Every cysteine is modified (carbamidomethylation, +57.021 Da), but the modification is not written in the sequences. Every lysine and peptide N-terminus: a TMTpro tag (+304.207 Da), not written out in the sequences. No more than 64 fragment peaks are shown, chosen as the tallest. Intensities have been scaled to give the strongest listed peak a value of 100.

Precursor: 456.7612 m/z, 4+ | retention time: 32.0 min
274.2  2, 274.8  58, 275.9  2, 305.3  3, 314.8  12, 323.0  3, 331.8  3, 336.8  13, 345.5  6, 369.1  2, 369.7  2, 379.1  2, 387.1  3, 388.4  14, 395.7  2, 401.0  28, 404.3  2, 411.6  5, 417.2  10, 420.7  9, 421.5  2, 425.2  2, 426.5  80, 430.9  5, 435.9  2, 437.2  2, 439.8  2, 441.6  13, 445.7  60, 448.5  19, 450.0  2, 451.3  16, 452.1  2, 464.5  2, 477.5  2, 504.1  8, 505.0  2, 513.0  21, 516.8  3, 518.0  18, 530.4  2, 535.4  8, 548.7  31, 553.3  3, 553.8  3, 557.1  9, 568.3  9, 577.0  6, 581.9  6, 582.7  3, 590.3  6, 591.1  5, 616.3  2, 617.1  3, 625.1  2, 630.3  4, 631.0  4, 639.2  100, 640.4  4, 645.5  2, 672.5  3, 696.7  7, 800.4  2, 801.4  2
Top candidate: VMHQPHAGNPK
Chance of being right: 0.99
PTMs: only the fixed ones
Theoretical neutral mass: 1823.0122 Da
Measured neutral mass: 1823.016 Da
Specificity: one end was not made by the enzyme
Residues the ladder does not order: P5-H6, A7-G8
Fragment annotation: y1 = 451.3 | y2 = 548.7 | y2(2+) = 274.8 | y7(2+) = 513.0 | y8(2+) = 577.0 | b1 = 404.3 | b2 = 535.4 | b3 = 672.5 | b3(2+) = 336.8 | b4 = 800.4 | b4(2+) = 401.0 | b6(2+) = 518.0 | b8(2+) = 581.9 | b8(3+) = 388.4 | b9(2+) = 639.2 | b9(3+) = 426.5 | y1 13C = 452.1

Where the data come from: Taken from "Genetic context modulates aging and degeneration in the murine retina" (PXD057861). The sample material stems from Mus musculus. Half retinas extracted in methanol:acetonitrile:water, protein pellets resolubilized, reduced, alkylated, trypsin digested, C18 cleaned, TMTpro 16-plex labelled with pooled carrier; nanoLC 180 min on Orbitrap Eclipse with FAIMS, SPS MS3 real-time search, positive mode. The sample: material: retina; mixed conditions: nine mouse strains at 4, 12 and 18 months, both sexes, plus pooled carrier channel. Protein cleavage by trypsin. The spectra come from Orbitrap Eclipse, and fragmentation was by CID. MS2 resolution: low (0.5 m/z tolerance).